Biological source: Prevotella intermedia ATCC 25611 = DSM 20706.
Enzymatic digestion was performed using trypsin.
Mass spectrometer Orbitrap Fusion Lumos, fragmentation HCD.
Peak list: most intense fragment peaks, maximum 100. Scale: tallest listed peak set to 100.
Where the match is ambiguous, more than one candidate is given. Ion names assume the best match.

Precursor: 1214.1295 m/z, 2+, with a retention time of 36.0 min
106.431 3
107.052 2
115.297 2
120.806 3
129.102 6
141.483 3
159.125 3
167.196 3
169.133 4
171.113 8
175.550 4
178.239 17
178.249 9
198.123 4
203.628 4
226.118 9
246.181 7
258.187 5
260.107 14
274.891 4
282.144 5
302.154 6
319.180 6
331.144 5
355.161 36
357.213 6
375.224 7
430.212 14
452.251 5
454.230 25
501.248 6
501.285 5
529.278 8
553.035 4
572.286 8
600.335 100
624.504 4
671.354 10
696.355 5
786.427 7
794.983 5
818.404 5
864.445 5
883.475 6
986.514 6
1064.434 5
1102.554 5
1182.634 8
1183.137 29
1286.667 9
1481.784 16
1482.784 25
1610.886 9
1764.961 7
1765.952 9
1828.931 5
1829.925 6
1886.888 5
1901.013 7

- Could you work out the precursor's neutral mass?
  Multiplying (m/z − 1.00728) by 2 gives a neutral mass of 2426.244 Da.

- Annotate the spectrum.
  - y2, 246.181
- y3, 375.224
- y5, 600.335
- y9, 986.514
- y14, 1481.784
- b2, 171.113
- b3, 302.154
- b4, 430.212
- b5, 529.278
- b7, 671.354
- y1-H2O, 129.102
- y3-H2O, 357.213
- a5, 501.285
- int. AMQ, 331.144
- int. PQE, 355.161
- int. VPQE, 454.230
- y14 M+1, 1482.784

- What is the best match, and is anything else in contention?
  VAMQVAAM[+15.9949]KPVALDEASVPQEVK (near certain, 99%)